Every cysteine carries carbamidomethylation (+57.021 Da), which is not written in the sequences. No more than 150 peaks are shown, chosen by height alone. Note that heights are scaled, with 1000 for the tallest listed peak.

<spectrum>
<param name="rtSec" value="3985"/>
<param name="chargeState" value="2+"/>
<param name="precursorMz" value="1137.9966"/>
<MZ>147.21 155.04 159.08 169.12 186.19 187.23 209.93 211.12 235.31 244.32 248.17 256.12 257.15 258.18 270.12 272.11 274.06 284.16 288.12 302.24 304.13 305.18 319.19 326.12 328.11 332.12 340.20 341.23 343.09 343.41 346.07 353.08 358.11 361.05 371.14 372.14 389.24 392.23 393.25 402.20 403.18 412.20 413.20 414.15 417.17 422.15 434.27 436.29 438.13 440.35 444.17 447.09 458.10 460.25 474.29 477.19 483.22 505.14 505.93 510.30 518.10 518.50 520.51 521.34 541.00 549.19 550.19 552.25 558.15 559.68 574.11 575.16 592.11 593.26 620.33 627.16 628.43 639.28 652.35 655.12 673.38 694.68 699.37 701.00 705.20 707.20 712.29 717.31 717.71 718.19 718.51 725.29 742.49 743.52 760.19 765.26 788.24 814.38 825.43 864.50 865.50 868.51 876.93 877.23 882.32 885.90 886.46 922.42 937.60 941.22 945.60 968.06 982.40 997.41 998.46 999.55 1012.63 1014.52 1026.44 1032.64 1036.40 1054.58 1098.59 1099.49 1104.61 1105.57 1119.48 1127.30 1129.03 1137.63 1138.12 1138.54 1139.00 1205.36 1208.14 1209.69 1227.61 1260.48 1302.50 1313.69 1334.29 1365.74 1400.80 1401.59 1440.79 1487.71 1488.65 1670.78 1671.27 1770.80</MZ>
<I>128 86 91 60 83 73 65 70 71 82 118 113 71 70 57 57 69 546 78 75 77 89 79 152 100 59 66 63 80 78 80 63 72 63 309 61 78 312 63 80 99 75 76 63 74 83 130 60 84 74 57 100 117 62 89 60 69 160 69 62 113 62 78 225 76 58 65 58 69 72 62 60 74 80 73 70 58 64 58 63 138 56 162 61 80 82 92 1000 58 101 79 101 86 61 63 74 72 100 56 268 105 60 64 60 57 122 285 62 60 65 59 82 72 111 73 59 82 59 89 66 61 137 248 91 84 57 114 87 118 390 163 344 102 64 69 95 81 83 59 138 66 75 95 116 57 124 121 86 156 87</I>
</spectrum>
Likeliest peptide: [-17.0265]-QMDFPGESSSQSFFPVESGTK [99%]
Modified residues: cyclisation to pyroglutamate on the N-terminus
Formula: C100H143N23O36S
Monoisotopic mass: 2273.9787 Da
Error: -0.0 ppm
Matched intensity: 27%
Bond coverage: 14 of 20
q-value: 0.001
Assigned peaks: y(1) = 147.21, y(2) = 248.17, y(3)-NH3 = 288.12, y(3) = 305.18, b(3)-H2O = 340.20, b(3) = 358.11, y(4) = 392.23, y(4) 13C = 393.25, a(4) = 477.19, b(4) = 505.14, y(5) = 521.34, y(6) = 620.33, y(7)-H2O = 699.37, y(7) = 717.31, b(7) = 788.24, y(8) = 864.50, y(8) 13C = 865.50, y(17)(2+) = 885.90, y(10) = 1098.59, y(10) 13C = 1099.49, p-H2O(2+) = 1129.03, y(12) = 1313.69, y(13) = 1400.80, y(14) = 1487.71, y(14) 13C = 1488.65, y(17) = 1770.80

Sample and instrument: Source organism: Mus musculus. Nuclear extracts; anti-FLAG IP on Protein G magnetic beads; on-bead reduction, alkylation, trypsin digestion; C18 desalting. nanoLC (50 cm C18, 60 min gradient) on Orbitrap Fusion Lumos, positive DDA, HCD with ion-trap MS2. Sample conditions: strain: embryonic stem cells; material: nuclear extract; genotype: FLAG-BMAL1 expressing; treatment: anti-FLAG immunoprecipitation; extract: anti-FLAG pull-down, on-bead tryptic digest. Protease for the digest: trypsin. The peptide ions were fragmented by HCD. Fragment m/z values are accurate only to about 0.5.